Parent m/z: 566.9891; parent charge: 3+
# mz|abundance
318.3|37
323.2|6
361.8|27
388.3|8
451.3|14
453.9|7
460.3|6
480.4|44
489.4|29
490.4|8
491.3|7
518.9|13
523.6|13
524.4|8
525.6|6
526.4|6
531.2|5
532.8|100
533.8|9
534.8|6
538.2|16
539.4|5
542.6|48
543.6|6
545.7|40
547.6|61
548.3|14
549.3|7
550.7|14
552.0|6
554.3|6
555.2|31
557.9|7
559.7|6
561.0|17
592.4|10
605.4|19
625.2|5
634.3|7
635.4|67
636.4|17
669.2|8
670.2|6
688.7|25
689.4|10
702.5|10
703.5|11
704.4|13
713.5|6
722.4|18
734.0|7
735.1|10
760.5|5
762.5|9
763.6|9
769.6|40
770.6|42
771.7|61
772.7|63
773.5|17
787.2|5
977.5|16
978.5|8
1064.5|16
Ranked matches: {"[TMTpro]-TDLQGSASPSK[TMTpro]": "99%"}
Molecular formula: C60[13C]14H125N15[15N]4O25; Theoretical neutral mass: 1697.9445 Da; Precursor error: +0.6 ppm; Protein match: Phosphofurin acidic cluster sorting protein 1 (PACS1, Q6VY07); Position in protein: 488-498; Taxon: Homo sapiens; Stretches of unproven order: T1-L3, G5-S6
Fragment ions: 451.3 is y1 +K[TMTpro]; 538.2 is y2 +S; 635.4 is y3 +P; 318.3 is y3^2; 722.4 is y4 +S; 361.8 is y4^2; 634.3 is b3 +[TMTpro]-TDL; 762.5 is b4 +Q; 453.9 is b6^2 +GS; 977.5 is b7 +A; 489.4 is b7^2; 1064.5 is b8 +S; 532.8 is b8^2; 704.4 is y4-18; 388.3 is y5-18^2; 460.3 is y7-18^2; 480.4 is b7-18^2; 561.0 is precursor-18^3; 636.4 is y3 isotope; 978.5 is b7 isotope

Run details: The origin of the sample is Homo sapiens. Sample details: material: retina (macular punch inferior to fovea); mixed in multiplex: post-mortem interval 12 h and 18 h, 7 donors; fraction: high pH fraction 24% acetonitrile. The digestion used trypsin. These are CID spectra acquired on Orbitrap Eclipse. Fragments were measured at unit resolution, so match them within 0.5 m/z.